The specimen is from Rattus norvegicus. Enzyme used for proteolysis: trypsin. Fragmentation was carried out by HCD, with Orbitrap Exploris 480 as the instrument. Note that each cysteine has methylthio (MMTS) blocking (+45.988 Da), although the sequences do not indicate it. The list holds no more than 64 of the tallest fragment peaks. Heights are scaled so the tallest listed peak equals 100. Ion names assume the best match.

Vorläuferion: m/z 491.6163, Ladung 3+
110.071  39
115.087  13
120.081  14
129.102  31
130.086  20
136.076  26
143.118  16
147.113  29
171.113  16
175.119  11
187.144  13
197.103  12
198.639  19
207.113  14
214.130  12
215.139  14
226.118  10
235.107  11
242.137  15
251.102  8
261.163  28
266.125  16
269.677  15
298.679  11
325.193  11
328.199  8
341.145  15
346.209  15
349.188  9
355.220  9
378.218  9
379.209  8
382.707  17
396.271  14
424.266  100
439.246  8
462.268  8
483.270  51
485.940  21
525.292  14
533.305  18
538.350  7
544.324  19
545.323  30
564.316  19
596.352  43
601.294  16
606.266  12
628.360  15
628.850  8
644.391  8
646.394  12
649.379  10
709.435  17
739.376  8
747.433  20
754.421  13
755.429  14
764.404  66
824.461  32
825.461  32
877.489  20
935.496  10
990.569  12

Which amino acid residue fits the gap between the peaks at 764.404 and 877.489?
Observed difference: 113.085. Matching residue: leucine or isoleucine (L/I). Residue mass: 113.084.

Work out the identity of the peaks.
110.071 (immonium H) | 129.102 (y1-H2O+) | 130.086 (y1-NH3+) | 147.113 (y1+) | 197.103 (b2-NH3+) | 214.130 (b2+) | 226.118 (PQ internal) | 242.137 (y4++) | 261.163 (b5++) | 266.125 (HQ internal) | 298.679 (y5++) | 325.193 (b6++) | 328.199 (y3-H2O+) | 341.145 (PQD internal) | 346.209 (y3+) | 355.220 (y6++) | 379.209 (LHQ internal) | 382.707 (b7++) | 396.271 (a4+) | 424.266 (b4+) | 439.246 (b8++) | 483.270 (y4+) | 485.940 (precursor-NH3+++) | 525.292 (y9++) | 564.316 (b10++) | 596.352 (y5+) | 649.379 (b6+) | 709.435 (y6+) | 764.404 (b7+) | 824.461 (y7+) | 825.461 (y7+ isotope) | 877.489 (b8+) | 935.496 (y8-NH3+) | 990.569 (b9+)

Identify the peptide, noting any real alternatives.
{"GRPLPQDLLHQAK": "99%"}

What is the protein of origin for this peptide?
Multifunctional protein CAD (Cad, A0A8I5ZMM2), residues 934 to 946.